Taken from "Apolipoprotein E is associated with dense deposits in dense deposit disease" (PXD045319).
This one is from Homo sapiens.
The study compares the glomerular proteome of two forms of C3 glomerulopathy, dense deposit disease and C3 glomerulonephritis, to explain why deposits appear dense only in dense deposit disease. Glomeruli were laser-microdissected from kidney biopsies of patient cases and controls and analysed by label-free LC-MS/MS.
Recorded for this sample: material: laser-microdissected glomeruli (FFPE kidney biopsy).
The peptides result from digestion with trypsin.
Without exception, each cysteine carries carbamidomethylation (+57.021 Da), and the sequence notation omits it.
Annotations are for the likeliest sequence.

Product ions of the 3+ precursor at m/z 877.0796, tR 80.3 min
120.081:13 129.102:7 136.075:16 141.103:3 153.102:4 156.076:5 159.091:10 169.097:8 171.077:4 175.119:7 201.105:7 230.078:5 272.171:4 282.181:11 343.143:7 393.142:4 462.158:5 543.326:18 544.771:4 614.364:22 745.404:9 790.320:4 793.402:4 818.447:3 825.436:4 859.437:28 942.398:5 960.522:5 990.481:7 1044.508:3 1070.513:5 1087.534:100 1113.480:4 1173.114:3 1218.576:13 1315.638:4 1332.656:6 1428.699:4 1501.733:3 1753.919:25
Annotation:
- 1087.534: y10
- 859.437: y8
- 614.364: y6
- 543.326: y5
- 136.075: imm(Y)
- 1218.576: y11
- 282.181: int PAL
- 159.091: imm(W)
- 745.404: y7
- 169.097: int PA
- 990.481: y9
- 343.143: int PMN
- 175.119: y1
- 1070.513: y10-NH3
- 230.078: b2
- 942.398: b7
- 462.158: b4-H2O
- 393.142: b3
- 272.171: y5++
- 141.103: int PA-CO
Proposed peptides: {"NDYSYWLSTPALMPMNMAPITGR": 0.99}
Error: -0.2 ppm; Bond coverage: 11 of 22; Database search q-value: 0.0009; Protein match: Collagen alpha-3(IV) chain (COL4A3, Q01955); Position in protein: 1517-1539; Species: Homo sapiens; Neutral mass: 2628.217 Da; Order taken from the database: N1-D2, S4-L7, S8-L12, P19-G22